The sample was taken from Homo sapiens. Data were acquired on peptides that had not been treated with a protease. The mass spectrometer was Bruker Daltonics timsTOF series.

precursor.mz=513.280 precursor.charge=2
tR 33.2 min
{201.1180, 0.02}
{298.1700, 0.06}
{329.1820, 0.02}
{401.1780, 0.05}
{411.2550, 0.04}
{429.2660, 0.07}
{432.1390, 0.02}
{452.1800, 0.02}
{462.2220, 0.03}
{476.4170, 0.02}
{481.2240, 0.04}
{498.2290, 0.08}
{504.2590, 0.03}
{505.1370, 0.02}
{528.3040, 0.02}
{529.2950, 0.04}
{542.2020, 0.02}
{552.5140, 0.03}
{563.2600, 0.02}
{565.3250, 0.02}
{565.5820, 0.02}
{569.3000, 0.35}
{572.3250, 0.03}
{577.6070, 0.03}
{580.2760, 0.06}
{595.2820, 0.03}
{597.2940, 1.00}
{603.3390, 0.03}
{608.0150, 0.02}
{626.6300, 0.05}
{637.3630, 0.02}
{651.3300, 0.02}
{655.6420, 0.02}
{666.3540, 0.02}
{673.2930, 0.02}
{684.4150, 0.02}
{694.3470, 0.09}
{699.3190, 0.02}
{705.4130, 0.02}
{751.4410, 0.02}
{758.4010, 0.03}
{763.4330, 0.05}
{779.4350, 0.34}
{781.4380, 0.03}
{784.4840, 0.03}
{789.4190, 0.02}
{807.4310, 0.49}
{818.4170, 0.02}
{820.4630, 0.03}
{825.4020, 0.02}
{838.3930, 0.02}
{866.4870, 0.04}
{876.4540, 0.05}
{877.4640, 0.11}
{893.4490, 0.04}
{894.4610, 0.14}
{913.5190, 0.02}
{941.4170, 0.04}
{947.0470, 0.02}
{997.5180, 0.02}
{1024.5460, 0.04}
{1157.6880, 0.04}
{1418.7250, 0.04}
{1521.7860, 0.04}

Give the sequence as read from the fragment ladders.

Precursor neutral mass is 1024.545 Da (m/z 513.280, charge state 2+).

Series: b; read from: N-terminus; start: a proton (1.007):
b(n) 401.1780: +400.1707 = a gap that this step does not resolve
b(n) 498.2290: +97.0510 = P
b(n) 597.2940: +99.0650 = V
b(n) 694.3470: +97.0530 = P
b(n) 807.4310: +113.0840 = L/I
b(n) 894.4610: +87.0300 = S
End of the b ladder to MH+ - H2O: 113.08 = L/I

Reading, N- to C-terminus: {400.1707}PVPLSL (unresolved stretches are given as masses). Mass does not tell L from I, so L stands for either.

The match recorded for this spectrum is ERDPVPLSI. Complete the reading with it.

- ERD: calculated 400.171, observed 400.1707
Whole peptide: calculated 1024.555 Da, measured 1024.545.

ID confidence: 0.99
Fragment ions: [(201.1180, "y2-H2O"), (298.1700, "internal-PLS"), (401.1780, "b3"), (411.2550, "y4-H2O"), (429.2660, "y4"), (498.2290, "b4"), (569.3000, "a5"), (597.2940, "b5"), (666.3540, "a6"), (694.3470, "b6"), (779.4350, "a7"), (789.4190, "b7-H2O"), (807.4310, "b7"), (876.4540, "b8-H2O"), (894.4610, "b8")]